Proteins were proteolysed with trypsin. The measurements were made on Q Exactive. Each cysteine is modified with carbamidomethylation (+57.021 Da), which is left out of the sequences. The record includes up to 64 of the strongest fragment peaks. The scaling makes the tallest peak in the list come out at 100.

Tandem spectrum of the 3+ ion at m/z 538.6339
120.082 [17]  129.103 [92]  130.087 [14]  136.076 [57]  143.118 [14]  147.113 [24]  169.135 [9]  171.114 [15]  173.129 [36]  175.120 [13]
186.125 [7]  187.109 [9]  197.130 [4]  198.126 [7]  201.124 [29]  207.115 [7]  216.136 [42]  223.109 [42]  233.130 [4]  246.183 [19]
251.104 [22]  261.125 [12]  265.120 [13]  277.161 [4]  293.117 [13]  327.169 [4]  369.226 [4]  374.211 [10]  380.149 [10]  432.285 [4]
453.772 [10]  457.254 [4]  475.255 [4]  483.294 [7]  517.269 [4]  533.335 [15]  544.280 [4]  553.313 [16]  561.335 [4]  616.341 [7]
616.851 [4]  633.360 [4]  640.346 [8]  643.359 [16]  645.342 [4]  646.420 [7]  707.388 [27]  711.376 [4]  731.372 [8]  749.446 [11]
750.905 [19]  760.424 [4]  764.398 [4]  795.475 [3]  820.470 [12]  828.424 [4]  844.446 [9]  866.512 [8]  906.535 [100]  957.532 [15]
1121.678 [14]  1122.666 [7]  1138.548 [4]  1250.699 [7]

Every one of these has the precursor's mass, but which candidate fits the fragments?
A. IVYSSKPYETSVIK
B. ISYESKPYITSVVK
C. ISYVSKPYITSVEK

Result: B, ISYESKPYITSVVK. For the b and y ions, the match counts are 2 for A, 14 for B and 5 for C.

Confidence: high, 99%
Peak labels: [(129.10, "y1-H2O"), (130.09, "y1-NH3"), (136.08, "Y immonium"), (147.11, "y1"), (173.13, "y3²⁺"), (187.11, "internal SV"), (198.13, "internal SK-H2O"), (201.12, "b2"), (216.14, "internal SK"), (223.11, "internal SY-CO"), (233.13, "internal PY-CO"), (246.18, "y2"), (251.10, "internal SY"), (261.13, "internal PY"), (265.12, "internal YE-CO"), (293.12, "internal YE"), (374.21, "internal PYI"), (380.15, "internal SYE"), (432.29, "y4"), (453.77, "y8²⁺"), (475.26, "internal PYIT"), (533.34, "y5"), (561.34, "y10²⁺"), (616.85, "y11-H2O²⁺"), (646.42, "y6"), (707.39, "y12²⁺"), (750.91, "y13²⁺"), (906.54, "y8"), (1121.68, "y10"), (1250.70, "y11")]